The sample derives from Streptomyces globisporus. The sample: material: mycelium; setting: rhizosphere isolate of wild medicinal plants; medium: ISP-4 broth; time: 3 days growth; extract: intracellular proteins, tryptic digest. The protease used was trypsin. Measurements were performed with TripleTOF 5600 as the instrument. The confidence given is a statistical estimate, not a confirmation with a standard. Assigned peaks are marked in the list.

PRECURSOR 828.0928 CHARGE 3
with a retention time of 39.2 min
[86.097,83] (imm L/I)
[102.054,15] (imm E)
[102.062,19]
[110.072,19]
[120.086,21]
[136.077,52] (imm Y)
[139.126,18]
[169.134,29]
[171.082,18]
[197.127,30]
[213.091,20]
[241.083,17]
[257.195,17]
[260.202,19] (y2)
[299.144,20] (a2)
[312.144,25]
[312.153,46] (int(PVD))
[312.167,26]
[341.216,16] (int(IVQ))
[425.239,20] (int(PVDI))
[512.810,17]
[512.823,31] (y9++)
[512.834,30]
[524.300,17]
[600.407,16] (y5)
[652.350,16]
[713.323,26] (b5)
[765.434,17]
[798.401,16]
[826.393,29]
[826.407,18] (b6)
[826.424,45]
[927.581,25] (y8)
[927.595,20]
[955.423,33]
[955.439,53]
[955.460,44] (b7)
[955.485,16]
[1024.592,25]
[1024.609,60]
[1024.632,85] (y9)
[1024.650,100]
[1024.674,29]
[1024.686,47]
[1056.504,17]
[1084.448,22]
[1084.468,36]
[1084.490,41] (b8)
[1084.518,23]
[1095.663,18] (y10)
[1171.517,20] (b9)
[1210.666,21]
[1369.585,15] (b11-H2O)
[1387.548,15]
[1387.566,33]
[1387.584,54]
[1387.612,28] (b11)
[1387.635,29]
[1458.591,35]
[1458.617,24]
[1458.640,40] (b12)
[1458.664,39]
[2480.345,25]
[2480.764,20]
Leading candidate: YYRETIEESTDAPVDIVQILK
ID confidence: confident
Molecular formula: C111H176N26O38 | Calculated mass: 2481.2639 Da | Matched intensity: 36% | Protein: Inositol-1-phosphate synthase (EC) (SGL43_03922, A0ABM9GZX2) | Protein positions: 103-123